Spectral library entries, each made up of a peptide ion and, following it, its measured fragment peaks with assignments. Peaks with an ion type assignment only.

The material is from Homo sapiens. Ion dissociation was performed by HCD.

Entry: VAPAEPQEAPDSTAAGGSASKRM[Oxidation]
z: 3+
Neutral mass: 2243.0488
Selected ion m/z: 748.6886
888.912 [10000] = y18²⁺
298.139 [6560] = internal-PAE
809.393 [2598] = y8
676.316 [2514] = y14²⁺
691.989 [2497] = y21³⁺
880.429 [2433] = y9
1351.627 [2334] = y14
426.198 [2002] = internal-AEPQ
856.912 [1867] = y18-CH4SO²⁺
355.161 [1341] = internal-EPQ
776.354 [1243] = y16²⁺
711.835 [1227] = y15²⁺
143.118 [1001] = a2
1037.476 [995] = y21²⁺
468.245 [962] = b5
951.470 [810] = y10
171.113 [802] = b2
840.386 [802] = y17²⁺
440.717 [717] = y9²⁺
752.377 [701] = y7
369.177 [695] = internal-APAE
268.166 [652] = b3
652.294 [608] = internal-PAEPQE
638.276 [599] = internal-PQEAPD
405.203 [598] = y8²⁺
1287.630 [589] = y14-CH4SO
1422.658 [585] = y15
745.399 [585] = y8-CH4SO
944.425 [583] = y19-H2O²⁺
1139.551 [578] = y12
988.947 [549] = y20²⁺
570.273 [522] = y12²⁺
953.931 [518] = y19²⁺ iso1
337.148 [494] = internal-EPQ-H2O
695.354 [443] = y6
1052.508 [426] = y11
831.871 [419] = y17-NH3²⁺
879.896 [416] = y18-H2O²⁺
644.321 [398] = y14-CH4SO²⁺
953.427 [397] = y19²⁺
1551.711 [384] = y16
608.318 [362] = y5
537.283 [352] = y4
339.199 [329] = b4
300.119 [322] = internal-PDS
893.445 [310] = b9
476.242 [305] = y10²⁺
715.663 [304] = y22³⁺
395.194 [264] = internal-PAEP
667.305 [249] = y14-H2O²⁺
Probability correct: 0.99

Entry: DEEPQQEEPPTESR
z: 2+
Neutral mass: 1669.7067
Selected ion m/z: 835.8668
686.352 [10000] = y6
649.309 [8252] = y11²⁺
1072.497 [2462] = y9
226.120 [2428] = internal-PQ
944.434 [2140] = y8
612.267 [2028] = internal-PQQEE
354.179 [1764] = internal-PQQ
815.399 [1643] = y7
640.796 [1577] = y11-NH3²⁺
1297.617 [1365] = y11
245.078 [1069] = b2
483.223 [975] = internal-EPQQ
262.153 [941] = y2
589.297 [885] = y5
217.084 [589] = a2
727.291 [520] = b6
640.304 [505] = y11-H2O²⁺
374.122 [499] = b3
856.335 [456] = b7
591.775 [453] = y10-H2O²⁺
985.373 [419] = b8
198.125 [237] = internal-PQ-CO
797.388 [235] = y7-H2O
1200.550 [229] = y10
1055.467 [229] = y9-NH3
391.196 [228] = y3
369.142 [189] = internal-QEE-H2O
387.152 [170] = internal-QEE
492.244 [168] = y4
1054.483 [157] = y9-H2O
926.417 [150] = y8-H2O
356.112 [128] = b3-H2O
257.125 [127] = internal-QQ
175.121 [104] = y1
Probability correct: 0.99

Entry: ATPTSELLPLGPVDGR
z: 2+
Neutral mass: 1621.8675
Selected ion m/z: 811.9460
923.535 [10000] = y9
232.142 [5497] = y2
528.268 [5415] = internal-PTSEL
1036.617 [4929] = y10
600.314 [4894] = y6
641.354 [4605] = internal-PTSELL
415.182 [4405] = internal-PTSE
682.337 [3625] = b7-H2O
795.429 [3576] = b8-H2O
1252.696 [3010] = y12
543.292 [2351] = y5
725.898 [2290] = y14²⁺
700.352 [2080] = b7
268.130 [1864] = internal-PTS-H2O
1165.667 [1854] = y11
793.431 [1837] = y8-NH3
270.146 [1628] = b3
252.135 [1611] = b3-H2O
713.399 [1598] = y7
330.168 [1548] = internal-SEL
1450.797 [1131] = y14
1353.747 [1085] = y13
767.431 [976] = y15-H2O²⁺
443.253 [911] = internal-SELL
387.188 [855] = internal-TPTS
175.120 [843] = y1
579.316 [792] = internal-PLGPVD
792.436 [750] = y8-H2O
347.168 [718] = y3
312.156 [688] = internal-PVD
696.373 [677] = y7-NH3
802.938 [648] = precursor-H2O²⁺
286.142 [619] = internal-PTS
582.302 [610] = y6-H2O
717.393 [394] = y14-NH3²⁺
145.098 [384] = a2
Probability correct: 0.99

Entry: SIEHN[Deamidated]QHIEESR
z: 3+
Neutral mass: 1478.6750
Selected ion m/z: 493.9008
173.129 [10000] = a2
520.239 [5557] = y4
631.285 [3857] = y10-H2O²⁺
633.322 [3542] = y5
262.152 [2607] = y2
640.291 [2595] = y10²⁺
575.770 [2482] = y9²⁺
110.072 [2168] = Imm-H
201.124 [2008] = b2
770.379 [1879] = y6
1013.469 [1746] = y8
249.099 [1653] = internal-EH-H2O
582.253 [1531] = b5
391.193 [1499] = y3
507.240 [1328] = y8²⁺
385.694 [1226] = y6²⁺
175.120 [1223] = y1
384.182 [1213] = y9³⁺
267.110 [1093] = internal-EH
424.189 [601] = b7²⁺
364.128 [573] = internal-EHN[Deamidated]-H2O
847.363 [540] = b7
381.152 [521] = internal-HN[Deamidated]Q
710.314 [503] = b6
253.092 [488] = internal-HN[Deamidated]
467.226 [464] = b4
898.434 [447] = y7
441.212 [416] = y7-NH3²⁺
382.135 [375] = internal-EHN[Deamidated]
440.719 [367] = y7-H2O²⁺
Probability correct: 0.98

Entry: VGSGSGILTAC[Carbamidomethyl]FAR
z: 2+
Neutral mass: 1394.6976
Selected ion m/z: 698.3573
838.425 [10000] = y7
725.340 [6481] = y6
129.103 [5907] = a2
175.119 [4308] = y1
1008.533 [3958] = y9
120.081 [2993] = Imm-F
624.291 [2519] = y5
1095.564 [2043] = y10
157.097 [1997] = b2
951.508 [1896] = y8
1296.639 [1482] = y13
1152.581 [1480] = y11
553.256 [1381] = y4
427.193 [1038] = b6-H2O
315.167 [988] = internal-GSGI
1239.624 [888] = y12
289.114 [757] = internal-GSGS
284.198 [713] = internal-GIL
540.278 [637] = b7-H2O
258.146 [596] = internal-SGI
226.120 [594] = b3-H2O
821.404 [577] = y7-NH3
112.087 [561] = Imm-R-NH3
393.224 [547] = y3
158.093 [544] = y1-NH3
283.141 [446] = b4-H2O
Probability correct: 0.99